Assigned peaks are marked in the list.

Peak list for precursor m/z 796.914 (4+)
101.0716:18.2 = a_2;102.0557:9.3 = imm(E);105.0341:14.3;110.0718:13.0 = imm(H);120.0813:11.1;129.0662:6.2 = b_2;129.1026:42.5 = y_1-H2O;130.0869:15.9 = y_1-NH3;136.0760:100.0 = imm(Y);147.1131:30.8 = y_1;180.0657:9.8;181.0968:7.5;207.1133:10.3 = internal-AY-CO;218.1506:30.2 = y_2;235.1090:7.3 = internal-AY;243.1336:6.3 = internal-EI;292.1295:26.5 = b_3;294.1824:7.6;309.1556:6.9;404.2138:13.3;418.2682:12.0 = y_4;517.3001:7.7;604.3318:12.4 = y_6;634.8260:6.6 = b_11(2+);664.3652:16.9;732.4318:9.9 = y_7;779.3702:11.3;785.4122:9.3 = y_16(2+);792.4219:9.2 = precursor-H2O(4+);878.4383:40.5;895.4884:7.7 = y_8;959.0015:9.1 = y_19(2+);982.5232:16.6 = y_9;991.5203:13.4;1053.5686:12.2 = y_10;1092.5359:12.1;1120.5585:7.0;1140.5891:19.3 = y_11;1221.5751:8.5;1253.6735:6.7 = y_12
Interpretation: GAYQNNEIKHIYAISSAALSASYKADTVAK, 90%
Modified residues: none | Chemical formula: C141H222N38O46 | Explained intensity: 70% | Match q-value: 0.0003 | From protein: Apolipoprotein B-100 (APOB, P04114) | Residues: 1829-1858 | Taxon: Homo sapiens

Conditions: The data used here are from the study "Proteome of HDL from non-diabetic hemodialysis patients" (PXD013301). Origin (species): Homo sapiens. Conditions of this sample: material: HDL from plasma; clinical group: hemodialysis, non-diabetic. Cleavage enzyme: trypsin. The mass spectrometer used for acquisition was Q Exactive.